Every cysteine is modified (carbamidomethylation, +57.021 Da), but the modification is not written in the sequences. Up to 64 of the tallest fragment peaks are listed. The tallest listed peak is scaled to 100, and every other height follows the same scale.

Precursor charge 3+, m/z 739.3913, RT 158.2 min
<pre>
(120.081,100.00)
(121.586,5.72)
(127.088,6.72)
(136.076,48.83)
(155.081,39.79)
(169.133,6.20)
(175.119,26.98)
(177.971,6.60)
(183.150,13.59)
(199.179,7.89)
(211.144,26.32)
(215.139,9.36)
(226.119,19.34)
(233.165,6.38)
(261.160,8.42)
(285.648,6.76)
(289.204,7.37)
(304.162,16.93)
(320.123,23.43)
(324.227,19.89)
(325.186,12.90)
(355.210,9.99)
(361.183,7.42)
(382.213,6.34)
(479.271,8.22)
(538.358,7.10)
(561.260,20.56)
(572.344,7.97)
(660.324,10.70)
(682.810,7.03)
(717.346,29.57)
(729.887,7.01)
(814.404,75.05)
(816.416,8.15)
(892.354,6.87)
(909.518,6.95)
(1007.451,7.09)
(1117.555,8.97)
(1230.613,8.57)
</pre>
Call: LPIITFIDTPGAYPGVGAEER
Match confidence: good
Calculated mass: 2215.1525 Da; Error: -0.2 ppm; Share of listed intensity explained: 74%; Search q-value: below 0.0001; From protein: Acetyl-coenzyme A carboxylase carboxyl transferase subunit alpha (accA_1, A0A1Z1SSQ4); Protein positions: 155-175; Protein's organism: Proteus mirabilis; Observed mass: 2215.152 Da
Ion assignments: 120.081 imm. F; 127.088 internal PG-CO; 136.076 imm. Y; 155.081 internal PG; 175.119 y1; 183.150 a2; 211.144 b2; 215.139 internal IT; 226.119 internal PGA; 233.165 internal FI-CO; 261.160 internal FI; 304.162 y2; 324.227 b3; 538.358 b5; 561.260 y5; 572.344 internal PIITF; 660.324 y6; 717.346 y7; 814.404 y8

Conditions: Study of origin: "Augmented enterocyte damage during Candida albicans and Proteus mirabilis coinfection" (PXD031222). Organisms in this study: Candida albicans and Proteus mirabilis HI4320. Protease used: trypsin. MS/MS acquired on Q Exactive HF.